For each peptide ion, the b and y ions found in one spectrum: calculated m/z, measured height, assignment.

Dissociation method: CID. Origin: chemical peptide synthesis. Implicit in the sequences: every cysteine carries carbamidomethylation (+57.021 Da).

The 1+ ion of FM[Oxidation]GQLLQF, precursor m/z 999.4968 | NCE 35
294.145|2 y2
295.111|2 b2
407.229|2 y3
480.191|8 b4
520.313|3 y4
593.275|20 b5
705.393|14 y6
706.359|58 b6
834.418|100 b7
852.428|10 y7

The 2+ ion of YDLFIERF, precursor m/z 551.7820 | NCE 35
166.086|12 y1
279.098|34 b2
322.187|16 y2
356.195|2 y5²⁺
392.182|34 b3
412.737|11 y6²⁺
451.230|55 y3
469.243|100 b7²⁺
470.250|15 y7²⁺
539.250|25 b4
564.314|83 y4
652.334|23 b5
711.382|67 y5
781.377|5 b6
824.466|53 y6
937.478|43 b7
939.493|4 y7

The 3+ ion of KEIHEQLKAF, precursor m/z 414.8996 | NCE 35
166.086|35 y1
237.123|26 y2
254.648|6 b4²⁺
319.169|15 b5²⁺
365.218|26 y3
368.205|12 y6²⁺
371.229|3 b3
383.198|9 b6²⁺
436.735|18 y7²⁺
439.740|3 b7²⁺
478.302|24 y4
493.277|32 y8²⁺
503.788|12 b8²⁺
508.288|38 b4
539.306|53 b9²⁺
557.798|100 y9²⁺
606.361|15 y5
637.330|3 b5
735.404|9 y6
878.473|9 b7

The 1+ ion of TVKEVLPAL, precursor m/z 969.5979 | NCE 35
300.192|1 y3
413.276|3 y4
458.261|3 b4
557.329|9 b5
670.413|100 b6
767.466|3 b7
769.482|6 y7
838.503|15 b8

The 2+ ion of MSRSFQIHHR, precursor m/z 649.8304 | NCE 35
312.178|22 y2
375.181|19 b3
449.237|26 y3
462.213|4 b4
494.245|7 b8²⁺
540.794|7 y8²⁺
562.321|41 y4
584.310|11 y9²⁺
609.281|22 b5
690.379|15 y5
737.340|11 b6
837.448|22 y6
850.424|22 b7
924.480|67 y7
987.483|74 b8
1080.581|11 y8
1124.542|100 b9

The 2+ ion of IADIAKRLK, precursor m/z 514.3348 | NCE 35
147.113|4 y1
185.128|15 b2
260.197|12 y2
300.155|69 b3
308.219|4 y5²⁺
364.761|46 y6²⁺
413.239|50 b4
416.298|31 y3
422.274|100 y7²⁺
441.282|15 b8²⁺
457.793|81 y8²⁺
484.277|12 b5
544.393|38 y4
612.372|4 b6
615.430|85 y5
728.514|31 y6
768.473|15 b7
843.541|35 y7
881.557|15 b8
914.578|4 y8

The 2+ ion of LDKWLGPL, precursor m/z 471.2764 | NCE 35
229.155|48 y2
286.176|39 y3
357.213|12 b3
399.260|6 y4
405.729|99 b7²⁺
414.734|8 y7²⁺
543.293|5 b4
585.340|17 y5
656.377|47 b5
713.434|100 y6
810.451|18 b7
828.461|23 y7

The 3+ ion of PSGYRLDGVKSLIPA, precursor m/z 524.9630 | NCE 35
185.092|1 b2
187.108|16 y2
395.198|3 b7²⁺
537.291|1 b10²⁺
584.856|2 y11²⁺
628.403|3 y6
637.349|7 b12²⁺
693.891|100 b13²⁺
694.898|14 y13²⁺
738.414|11 y14²⁺
742.417|1 b14²⁺
784.493|2 y8
789.389|4 b7
945.479|15 b9
1073.574|1 b10

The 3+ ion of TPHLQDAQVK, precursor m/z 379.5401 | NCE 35
147.113|3 y1
199.108|7 b2
223.142|2 y4²⁺
225.129|3 b4²⁺
246.181|5 y2
280.656|21 y5²⁺
289.158|18 b5²⁺
336.167|11 b3
344.685|4 y6²⁺
346.672|13 b6²⁺
401.227|9 y7²⁺
445.277|16 y4
446.220|8 b8²⁺
449.251|4 b4
469.756|10 y8²⁺
495.754|1 b9²⁺
518.283|100 y9²⁺
560.304|35 y5
577.309|2 b5
688.362|2 y6
692.336|2 b6
801.446|2 y7
891.432|1 b8